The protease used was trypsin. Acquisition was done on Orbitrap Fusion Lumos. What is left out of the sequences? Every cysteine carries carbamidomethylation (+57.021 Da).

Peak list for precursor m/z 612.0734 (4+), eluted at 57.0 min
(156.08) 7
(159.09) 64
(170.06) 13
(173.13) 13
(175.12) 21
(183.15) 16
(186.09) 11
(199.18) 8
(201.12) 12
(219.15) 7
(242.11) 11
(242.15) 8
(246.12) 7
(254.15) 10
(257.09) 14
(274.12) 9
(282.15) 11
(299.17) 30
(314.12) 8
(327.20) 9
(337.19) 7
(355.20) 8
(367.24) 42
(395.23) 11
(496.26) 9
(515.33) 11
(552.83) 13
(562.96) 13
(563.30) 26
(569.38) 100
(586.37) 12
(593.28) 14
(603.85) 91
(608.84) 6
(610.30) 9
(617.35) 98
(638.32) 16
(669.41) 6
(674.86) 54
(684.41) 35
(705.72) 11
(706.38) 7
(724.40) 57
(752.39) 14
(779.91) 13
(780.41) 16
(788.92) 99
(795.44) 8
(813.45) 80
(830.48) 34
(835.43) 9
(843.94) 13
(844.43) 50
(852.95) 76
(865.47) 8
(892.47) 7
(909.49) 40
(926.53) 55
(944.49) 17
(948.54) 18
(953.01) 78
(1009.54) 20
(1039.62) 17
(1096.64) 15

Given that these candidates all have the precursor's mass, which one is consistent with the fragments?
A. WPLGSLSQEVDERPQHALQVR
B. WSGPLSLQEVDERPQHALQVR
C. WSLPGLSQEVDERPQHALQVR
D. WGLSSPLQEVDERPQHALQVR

(B)
b and y ions with a match: 11 for A, 15 for B, 12 for C and 11 for D.

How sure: 0.99
Fragment annotation: imm W 159.09, int LS-CO 173.13, y1 175.12, int LS 201.12, int SGP 242.11, int LQ 242.15, a2 246.12, b2 274.12, int SGPL 355.20, y4 515.33, y9^2 552.83, y5 586.37, y10-NH3^2 608.84, b6-H2O 610.30, y10^2 617.35, y11^2 674.86, y18^3 705.72, y12^2 724.40, y13-H2O^2 779.91, y13-NH3^2 780.41, y13^2 788.92, y14-H2O^2 843.94, y14-NH3^2 844.43, y14^2 852.95, y15^2 909.49, y16-NH3^2 944.49, y8 948.54, y16^2 953.01, y17^2 1009.54
Another precursor seems to contribute: QGLIEDPALIR (2+), giving b2 186.09, b3 299.17, y5 569.38, y6 684.41, y7 813.45, y8 926.53, y9 1039.62, y10 1096.64